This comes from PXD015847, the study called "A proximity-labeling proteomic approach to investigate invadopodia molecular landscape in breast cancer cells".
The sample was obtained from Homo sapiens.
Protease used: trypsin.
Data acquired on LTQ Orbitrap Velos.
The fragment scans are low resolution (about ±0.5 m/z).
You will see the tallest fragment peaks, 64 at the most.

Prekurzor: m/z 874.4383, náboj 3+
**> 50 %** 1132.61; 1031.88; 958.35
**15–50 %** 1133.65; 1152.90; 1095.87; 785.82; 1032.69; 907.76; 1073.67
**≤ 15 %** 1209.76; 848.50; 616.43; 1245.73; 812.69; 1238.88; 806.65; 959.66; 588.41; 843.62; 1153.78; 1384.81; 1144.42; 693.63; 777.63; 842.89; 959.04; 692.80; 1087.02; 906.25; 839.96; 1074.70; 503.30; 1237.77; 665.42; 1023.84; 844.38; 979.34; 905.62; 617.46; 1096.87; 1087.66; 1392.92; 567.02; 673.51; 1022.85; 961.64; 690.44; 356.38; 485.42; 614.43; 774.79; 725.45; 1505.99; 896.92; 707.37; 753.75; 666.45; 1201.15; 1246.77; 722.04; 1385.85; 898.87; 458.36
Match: GFLNQFTEDK(+57.02)PTLNFFYQQVK
Assignment confidence: 60%
Next best: GFLNQFTED(+57.02)KPTLNFFYQQVK (prob. 25%); something unlisted (prob. 15%)
Protein: Focal adhesion kinase 1 (PTK2, Q05397) | Neutral mass: 2620.293 Da
Peak labels for the first candidate:
y3-H2O	356.38
y4-NH3	485.42
y5	665.42
y5 M+1	666.45
b6-NH3	690.44
y11++	692.80
b6	707.37
y12++	785.82
y19+++	806.65
y6	812.69
y13++	842.89
b15++	905.62
y14++	907.76
y15++	958.35
y7	959.66
b16++	979.34
y16-H2O++	1022.85
y16++	1031.88
y8	1073.67
y8 M+1	1074.70
y17++	1095.87
y18++	1152.90
b10	1237.77
y11	1384.81
y11 M+1	1385.85